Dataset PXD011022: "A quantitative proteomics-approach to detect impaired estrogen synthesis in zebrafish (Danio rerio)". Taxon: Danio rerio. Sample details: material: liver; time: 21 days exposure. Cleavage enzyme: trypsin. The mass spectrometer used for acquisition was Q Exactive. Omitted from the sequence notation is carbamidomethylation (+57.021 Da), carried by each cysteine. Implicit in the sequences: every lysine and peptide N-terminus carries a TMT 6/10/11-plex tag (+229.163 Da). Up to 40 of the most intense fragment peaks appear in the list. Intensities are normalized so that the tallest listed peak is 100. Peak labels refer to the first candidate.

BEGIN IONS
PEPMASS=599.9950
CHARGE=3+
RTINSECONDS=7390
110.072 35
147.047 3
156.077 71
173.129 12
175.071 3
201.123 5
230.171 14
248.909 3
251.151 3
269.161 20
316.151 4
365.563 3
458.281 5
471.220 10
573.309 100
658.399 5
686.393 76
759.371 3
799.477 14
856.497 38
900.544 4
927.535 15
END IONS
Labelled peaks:
156.077 → y1
269.161 → y2
471.220 → y4
458.281 → b2
573.309 → b3
686.393 → b4
799.477 → b5
856.497 → b6
927.535 → b7
251.151 → y2-H2O
658.399 → a4
173.129 → int. LS-CO
175.071 → int. SS
201.123 → int. LS
316.151 → int. LSD
110.072 → immonium H
230.171 → tag ion
Ranking:
1. IDDLLGALSSLSDLH (prob. 99%)
Elemental formula: C76[13C]4H133N18[15N]O27 | Calculated monoisotopic mass: 1796.9723 Da | Bonds covered: 9 of 14 | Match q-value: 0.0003 | Species: Danio rerio | Neutral mass: 1796.963 Da | Order not fixed by the main ion series: I1-D2, L8-L11, S12-D13